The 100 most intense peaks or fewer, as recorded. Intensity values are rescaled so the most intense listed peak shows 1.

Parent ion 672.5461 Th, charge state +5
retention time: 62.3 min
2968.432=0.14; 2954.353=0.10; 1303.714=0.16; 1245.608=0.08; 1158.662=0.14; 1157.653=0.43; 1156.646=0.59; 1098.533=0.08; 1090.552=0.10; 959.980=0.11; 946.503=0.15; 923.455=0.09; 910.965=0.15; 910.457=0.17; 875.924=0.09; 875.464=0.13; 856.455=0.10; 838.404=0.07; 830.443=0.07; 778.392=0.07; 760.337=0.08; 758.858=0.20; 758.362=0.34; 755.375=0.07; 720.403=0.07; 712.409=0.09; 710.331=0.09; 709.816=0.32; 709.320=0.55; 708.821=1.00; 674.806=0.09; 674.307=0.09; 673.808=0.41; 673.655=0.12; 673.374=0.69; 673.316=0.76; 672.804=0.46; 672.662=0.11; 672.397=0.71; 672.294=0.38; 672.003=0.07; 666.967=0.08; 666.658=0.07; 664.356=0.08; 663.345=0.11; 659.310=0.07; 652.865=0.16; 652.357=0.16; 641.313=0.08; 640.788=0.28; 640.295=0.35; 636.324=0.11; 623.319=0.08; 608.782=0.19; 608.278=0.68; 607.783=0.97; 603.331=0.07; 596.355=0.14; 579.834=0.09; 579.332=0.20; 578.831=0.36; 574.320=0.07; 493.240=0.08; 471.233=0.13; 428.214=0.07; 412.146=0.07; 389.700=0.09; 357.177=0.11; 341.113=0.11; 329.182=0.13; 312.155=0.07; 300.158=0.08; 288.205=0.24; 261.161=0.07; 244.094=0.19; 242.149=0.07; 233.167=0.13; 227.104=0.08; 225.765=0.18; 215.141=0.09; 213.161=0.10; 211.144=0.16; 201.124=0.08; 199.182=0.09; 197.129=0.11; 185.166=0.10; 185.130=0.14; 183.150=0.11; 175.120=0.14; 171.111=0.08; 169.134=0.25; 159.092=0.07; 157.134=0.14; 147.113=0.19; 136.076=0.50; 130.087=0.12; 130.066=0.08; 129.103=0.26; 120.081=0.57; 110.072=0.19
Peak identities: 175.120 y1 +R; 712.409 y6; 875.464 y7 +Y; 946.503 y8 +A; 1156.646 y10 +PL; 578.831 y10++; 1303.714 y11 +F; 652.357 y11++; 830.443 y15++; 636.324 b6; 778.392 b8 +AA; 389.700 b8++; 471.233 b9++ +Y; 607.783 b12++ +GTD; 708.821 b14++ +MA; 758.362 b15++ +V; 923.455 b9-H2O; 157.134 internal LA-CO; 171.111 internal AV; 183.150 internal PL-CO; 185.130 internal LA; 185.166 internal VL-CO; 201.124 internal IS; 211.144 internal PL; 213.161 internal VL; 233.167 internal LF-CO; 242.149 internal LAG; 244.094 internal AGD; 261.161 internal LF; 300.158 internal DAL; 357.177 internal LAGD; 110.072 immonium H; 120.081 immonium F; 136.076 immonium Y; 579.332 y10++ isotope; 579.834 y10++ 2nd isotope; 652.865 y11++ isotope; 709.320 b14++ isotope; 709.816 b14++ 2nd isotope; 758.858 b15++ isotope; 1157.653 y10 isotope; 1158.662 y10 2nd isotope
Top candidate: GRPSTHAAYGTDMAVLAGDALFPLAYTHVISR - 0.90
PTMs: none
Molecular formula: C150H232N42O44S
Calculated monoisotopic mass: 3357.6928 Da
Explained intensity: 49%
Backbone bonds with an ion: 13 of 31
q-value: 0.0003
Residues whose order the peaks leave open: G1-H6, G10-D12, M13-A14, L16-A17, G18-L21, P23-L24, T27-S31

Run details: The biological source of the sample is Triticum aestivum. Sample details: material: protoplasts; genotype: transient expression of TaSGT1-GFP; treatment: bait TaSGT1-GFP; time: 16 h after transfection; extract: immunoprecipitation eluate. The proteins had been digested by trypsin. Peptide fragmentation: HCD.